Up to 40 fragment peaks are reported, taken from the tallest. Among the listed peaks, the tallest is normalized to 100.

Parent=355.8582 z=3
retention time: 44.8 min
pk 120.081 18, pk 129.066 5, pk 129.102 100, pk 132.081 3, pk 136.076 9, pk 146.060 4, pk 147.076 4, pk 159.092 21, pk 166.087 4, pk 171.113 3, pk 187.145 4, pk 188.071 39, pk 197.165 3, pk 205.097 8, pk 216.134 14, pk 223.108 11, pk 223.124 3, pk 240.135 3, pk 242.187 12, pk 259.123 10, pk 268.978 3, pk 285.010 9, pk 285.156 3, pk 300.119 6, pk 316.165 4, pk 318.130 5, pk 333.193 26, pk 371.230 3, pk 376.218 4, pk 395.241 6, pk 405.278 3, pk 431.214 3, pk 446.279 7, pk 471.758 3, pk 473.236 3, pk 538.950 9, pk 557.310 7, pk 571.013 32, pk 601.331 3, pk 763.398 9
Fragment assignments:
  205.10 y1 +W
  333.19 y2 +K
  446.28 y3 +I
  763.40 y6 +STE
  316.17 y2-NH3
  557.31 y4-H2O
  285.16 b3-H2O
  473.24 b5-H2O
  147.08 a2
  300.12 int. STE-H2O
  318.13 int. STE
  371.23 int. EIK
  431.21 int. STEI
  159.09 Imm-W
Call: SSKSTEIKW
Match confidence: 0.99
Mods: none | Precursor mass error: +2.4 ppm | Explained intensity: 26% | Bond coverage: 4 of 8 | From protein: Protein SET (SET, Q01105) | Position in protein: 165-173 | Precursor neutral mass: 1064.553 Da | Residues whose order the peaks leave open: S1-K3, S4-E6

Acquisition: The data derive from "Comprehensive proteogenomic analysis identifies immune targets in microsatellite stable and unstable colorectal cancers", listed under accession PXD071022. The sample was obtained from Homo sapiens. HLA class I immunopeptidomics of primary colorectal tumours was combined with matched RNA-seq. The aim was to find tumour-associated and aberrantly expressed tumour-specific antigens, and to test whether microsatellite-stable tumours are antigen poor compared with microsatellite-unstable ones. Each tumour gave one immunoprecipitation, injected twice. Experimental condition: material: primary tumor tissue (colon); clinical group: colorectal adenocarcinoma; extract: HLA class I peptides (W6/32 immunoprecipitation). No enzymatic digestion preceded the measurement of these peptides. The instrument used was Orbitrap Ascend.